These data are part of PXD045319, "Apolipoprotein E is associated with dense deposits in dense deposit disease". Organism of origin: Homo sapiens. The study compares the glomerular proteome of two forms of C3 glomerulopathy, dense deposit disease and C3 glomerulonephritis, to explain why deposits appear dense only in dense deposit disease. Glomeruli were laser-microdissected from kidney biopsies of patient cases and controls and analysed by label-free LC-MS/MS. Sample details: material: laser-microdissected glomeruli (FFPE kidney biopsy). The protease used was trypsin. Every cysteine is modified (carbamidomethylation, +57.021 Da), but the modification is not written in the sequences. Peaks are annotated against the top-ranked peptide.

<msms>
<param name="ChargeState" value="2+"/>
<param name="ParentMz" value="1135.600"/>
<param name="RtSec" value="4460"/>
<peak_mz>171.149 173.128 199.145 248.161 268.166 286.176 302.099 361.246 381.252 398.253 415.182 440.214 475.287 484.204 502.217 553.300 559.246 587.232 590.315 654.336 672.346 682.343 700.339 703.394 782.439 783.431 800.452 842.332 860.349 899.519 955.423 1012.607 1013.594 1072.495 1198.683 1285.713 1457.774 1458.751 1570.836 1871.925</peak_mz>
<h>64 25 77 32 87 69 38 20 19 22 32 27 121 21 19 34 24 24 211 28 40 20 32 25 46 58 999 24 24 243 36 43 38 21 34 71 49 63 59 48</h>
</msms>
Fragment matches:
* 800.452 = y7
* 899.519 = y8
* 590.315 = y5
* 475.287 = y4
* 268.166 = b3-H2O
* 199.145 = b2
* 1285.713 = y11
* 286.176 = b3
* 171.149 = a2
* 1570.836 = y14
* 783.431 = y7-NH3
* 1457.774 = y13
* 1871.925 = y17
* 782.439 = y7-H2O
* 1012.607 = y9
* 302.099 = int N(deam)GE
* 553.300 = b6-H2O
* 1198.683 = y10
* 700.339 = b7
* 415.182 = int LN(deam)GE
* 248.161 = y2
* 440.214 = int PLDN
* 703.394 = y6
* 1072.495 = b11
* 361.246 = y3
* 682.343 = b7-H2O
* 381.252 = b4-H2O
Best match: VVSLN(deam)GELGDSWIVPLDNLTK - fairly high, 95%
Chemical formula: C102H164N24O34
Theoretical neutral mass: 2269.1842 Da
Intensity explained: 87%
Backbone bonds with an ion: 15 of 20
From protein: Podocalyxin (PODXL, O00592)
Organism: Homo sapiens